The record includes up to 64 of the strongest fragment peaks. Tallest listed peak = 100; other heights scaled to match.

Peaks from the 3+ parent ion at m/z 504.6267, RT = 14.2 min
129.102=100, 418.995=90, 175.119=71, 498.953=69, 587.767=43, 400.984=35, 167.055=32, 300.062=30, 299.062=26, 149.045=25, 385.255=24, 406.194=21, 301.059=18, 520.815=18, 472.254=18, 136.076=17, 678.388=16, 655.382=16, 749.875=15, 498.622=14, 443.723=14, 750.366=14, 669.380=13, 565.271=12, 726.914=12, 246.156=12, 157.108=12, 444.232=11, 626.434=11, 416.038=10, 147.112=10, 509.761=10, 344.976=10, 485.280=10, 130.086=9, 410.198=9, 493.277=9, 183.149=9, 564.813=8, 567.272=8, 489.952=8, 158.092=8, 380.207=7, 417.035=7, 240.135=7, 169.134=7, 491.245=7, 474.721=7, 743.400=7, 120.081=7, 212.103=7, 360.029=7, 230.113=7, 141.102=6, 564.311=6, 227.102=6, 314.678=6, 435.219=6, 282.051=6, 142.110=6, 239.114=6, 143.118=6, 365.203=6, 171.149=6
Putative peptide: RTVDREELKPIR, almost certain, 99%
Modified residues: none | Molecular formula: C64H114N22O20 | Error: +0.2 ppm | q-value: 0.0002 | Measured neutral mass: 1510.858 Da
Peak labels: y1-18 = 157.108, y1-17 = 158.092, y1 = 175.119, b5(2+) = 314.678, y3 = 385.255, b7(2+) = 443.723, b4 = 472.254, parent-18(3+) = 498.622, parent-17(3+) = 498.953, y8(2+) = 520.815, b9(2+) = 564.311, b9(2+) 13C = 564.813, y5 = 626.434, b11(2+) = 669.380, y11(2+) = 678.388

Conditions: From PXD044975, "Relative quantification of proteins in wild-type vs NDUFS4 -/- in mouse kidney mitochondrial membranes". The sample material stems from Mus musculus. Experimental condition: material: kidney mitochondrial membranes; genotype: wild type; health: healthy; time: age 4-5 weeks. For digestion, trypsin was used. Recorded with HCD fragmentation (instrument: Q Exactive HF).